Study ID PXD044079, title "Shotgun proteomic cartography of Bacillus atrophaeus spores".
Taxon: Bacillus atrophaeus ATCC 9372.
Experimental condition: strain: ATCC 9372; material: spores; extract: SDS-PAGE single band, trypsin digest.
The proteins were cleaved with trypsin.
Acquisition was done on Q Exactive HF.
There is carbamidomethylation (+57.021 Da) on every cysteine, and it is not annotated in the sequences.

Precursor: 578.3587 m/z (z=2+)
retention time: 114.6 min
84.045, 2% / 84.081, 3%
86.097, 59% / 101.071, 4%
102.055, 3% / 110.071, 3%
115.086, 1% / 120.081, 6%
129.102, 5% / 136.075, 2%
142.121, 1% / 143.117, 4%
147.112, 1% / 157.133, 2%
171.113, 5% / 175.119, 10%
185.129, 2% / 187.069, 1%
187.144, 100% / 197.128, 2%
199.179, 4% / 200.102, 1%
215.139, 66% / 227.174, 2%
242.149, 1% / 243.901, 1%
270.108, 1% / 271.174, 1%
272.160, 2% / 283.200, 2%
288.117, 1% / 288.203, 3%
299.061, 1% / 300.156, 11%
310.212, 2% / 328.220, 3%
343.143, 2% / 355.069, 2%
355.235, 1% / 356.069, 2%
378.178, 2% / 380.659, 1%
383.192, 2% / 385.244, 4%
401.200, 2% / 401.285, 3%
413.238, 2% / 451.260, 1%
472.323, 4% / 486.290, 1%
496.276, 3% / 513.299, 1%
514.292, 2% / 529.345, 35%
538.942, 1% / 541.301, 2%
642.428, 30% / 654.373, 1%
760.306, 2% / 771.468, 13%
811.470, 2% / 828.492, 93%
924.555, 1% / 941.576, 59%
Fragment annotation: y1 (175.119), y2 (288.203), y3 (401.285), y4 (472.323), y5 (529.345), y6 (642.428), y7 (771.468), y8 (828.492), y9 (941.576), b2 (215.139), b3 (328.220), b4 (385.244), b5 (514.292), y2-NH3 (271.174), y8-NH3 (811.470), y9-NH3 (924.555), b2-H2O (197.128), b3-H2O (310.212), b5-H2O (496.276), a2 (187.144), a5 (486.290), IG-CO internal (143.117), AI-CO internal (157.133), IG internal (171.113), AI internal (185.129), GE internal (187.069), LI-CO internal (199.179), LI internal (227.174), IGA internal (242.149), IGE internal (300.156), IGAI internal (355.235), LIGE internal (413.238), E-H2O immonium (84.045), L/I immonium (86.097), E immonium (102.055)
Sequence: TLIGEIGAILR, probability 99%
Modified residues: none
Mass error: +0.5 ppm
Intensity explained: 90%
Bonds covered: 9 of 10
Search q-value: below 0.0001
Source protein: 2-dehydropantoate 2-reductase (BATR1942_04985, A0ABN3Z831)